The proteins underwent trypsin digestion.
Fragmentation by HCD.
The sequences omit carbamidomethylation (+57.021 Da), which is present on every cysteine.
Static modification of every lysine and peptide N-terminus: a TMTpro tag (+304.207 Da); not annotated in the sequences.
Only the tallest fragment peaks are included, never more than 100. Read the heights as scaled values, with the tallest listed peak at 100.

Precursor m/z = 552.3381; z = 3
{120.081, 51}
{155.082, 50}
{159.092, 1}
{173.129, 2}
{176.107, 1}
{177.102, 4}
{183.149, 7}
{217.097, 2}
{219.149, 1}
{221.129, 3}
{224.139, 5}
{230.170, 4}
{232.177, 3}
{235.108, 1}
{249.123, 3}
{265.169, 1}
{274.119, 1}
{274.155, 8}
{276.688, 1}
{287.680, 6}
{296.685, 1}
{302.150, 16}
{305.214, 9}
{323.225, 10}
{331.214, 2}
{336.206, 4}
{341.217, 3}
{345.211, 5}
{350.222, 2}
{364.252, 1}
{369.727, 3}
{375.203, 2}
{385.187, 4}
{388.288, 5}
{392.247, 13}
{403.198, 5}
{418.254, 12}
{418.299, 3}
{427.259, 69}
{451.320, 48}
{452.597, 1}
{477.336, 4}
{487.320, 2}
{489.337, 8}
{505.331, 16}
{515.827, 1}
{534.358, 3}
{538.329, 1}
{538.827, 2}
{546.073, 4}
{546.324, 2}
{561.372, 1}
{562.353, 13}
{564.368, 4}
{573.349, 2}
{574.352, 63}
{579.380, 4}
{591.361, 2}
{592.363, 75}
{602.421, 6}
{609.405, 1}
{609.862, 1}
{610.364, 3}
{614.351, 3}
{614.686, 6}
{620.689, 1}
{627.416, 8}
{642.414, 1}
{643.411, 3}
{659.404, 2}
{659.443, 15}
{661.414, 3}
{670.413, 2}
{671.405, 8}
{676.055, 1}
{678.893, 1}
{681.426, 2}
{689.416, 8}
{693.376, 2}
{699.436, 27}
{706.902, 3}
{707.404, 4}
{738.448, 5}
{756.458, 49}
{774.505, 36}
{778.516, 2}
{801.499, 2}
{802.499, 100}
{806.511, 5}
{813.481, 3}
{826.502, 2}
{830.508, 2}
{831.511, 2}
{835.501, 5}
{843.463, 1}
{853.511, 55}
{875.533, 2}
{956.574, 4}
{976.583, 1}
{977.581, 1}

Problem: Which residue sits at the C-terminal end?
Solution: Lysine, symbol K.

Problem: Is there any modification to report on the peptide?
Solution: No.

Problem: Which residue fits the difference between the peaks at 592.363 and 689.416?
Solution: The peaks are 97.053 apart, matching proline (P) with residue mass 97.053.

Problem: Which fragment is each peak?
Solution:
120.08  immonium F
155.08  int. PG
221.13  int. FT-CO
249.12  int. FT
276.69  y2++
302.15  int. PGF
305.21  whole tag
341.22  y3-H2O++
350.22  y3++
364.25  a1
369.73  y4-H2O++
392.25  b1
403.20  int. PGFT
418.25  y5-H2O++
427.26  y5++
451.32  y1
477.34  a2
487.32  b2-H2O
505.33  b2
534.36  y2-H2O
564.37  a3
574.35  b3-H2O
592.36  b3
671.41  b4-H2O
681.43  y3-H2O
689.42  b4
699.44  y3
738.45  y4-H2O
756.46  y4
774.51  a5
802.50  b5
835.50  y5-H2O
853.51  y5
956.57  b7

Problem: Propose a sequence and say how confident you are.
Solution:
  SLSPIPGFTK 0.99

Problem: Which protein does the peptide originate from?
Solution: Malonyl-CoA decarboxylase, mitochondrial (Mlycd, Q99J39), residues 326 to 335.

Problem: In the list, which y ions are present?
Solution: y1, y2, y3, y4 and y5.

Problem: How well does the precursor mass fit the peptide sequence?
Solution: m/z calculated: 552.3390. Resulting error: -1.6 ppm.